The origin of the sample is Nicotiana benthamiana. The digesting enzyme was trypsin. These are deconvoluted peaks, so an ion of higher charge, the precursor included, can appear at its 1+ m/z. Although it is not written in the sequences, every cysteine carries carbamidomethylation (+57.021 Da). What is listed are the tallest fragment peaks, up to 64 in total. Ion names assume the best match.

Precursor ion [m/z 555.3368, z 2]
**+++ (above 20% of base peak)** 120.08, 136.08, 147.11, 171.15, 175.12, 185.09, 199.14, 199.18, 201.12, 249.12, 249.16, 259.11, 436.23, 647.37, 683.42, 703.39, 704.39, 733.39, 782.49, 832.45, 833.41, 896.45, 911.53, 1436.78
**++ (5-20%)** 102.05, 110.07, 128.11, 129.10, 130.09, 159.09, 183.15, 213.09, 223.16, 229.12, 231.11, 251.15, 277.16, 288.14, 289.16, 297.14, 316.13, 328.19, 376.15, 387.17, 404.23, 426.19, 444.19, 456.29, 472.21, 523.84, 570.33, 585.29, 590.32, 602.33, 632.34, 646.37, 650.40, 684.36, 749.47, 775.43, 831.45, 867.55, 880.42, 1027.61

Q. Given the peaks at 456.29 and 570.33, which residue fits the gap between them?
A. The residue mass of asparagine (N) is 114.04, which matches the gap of 114.04.

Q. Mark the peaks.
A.
imm E	102.05
a_2	171.15
y_1	175.12
b_2	199.14
y_5-NH3^2	277.16
b_3	328.19
y_4	456.29
y_5	570.33
y_6	683.42
y_7	782.49
y_8	911.53

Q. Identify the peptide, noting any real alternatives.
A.
  VVEVLNPLAR	99%

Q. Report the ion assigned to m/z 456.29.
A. m/z 456.29 corresponds to y_4, i.e. the last 4 residues (PLAR), charge 1+.

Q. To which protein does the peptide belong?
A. Chlorophyllide a oxygenase, chloroplastic-like (LOC104250169, A0A1U7YPN2, Nicotiana sylvestris), residues 107 to 116 (other genes whose proteins hold it: 3).

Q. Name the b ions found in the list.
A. b2 and b3.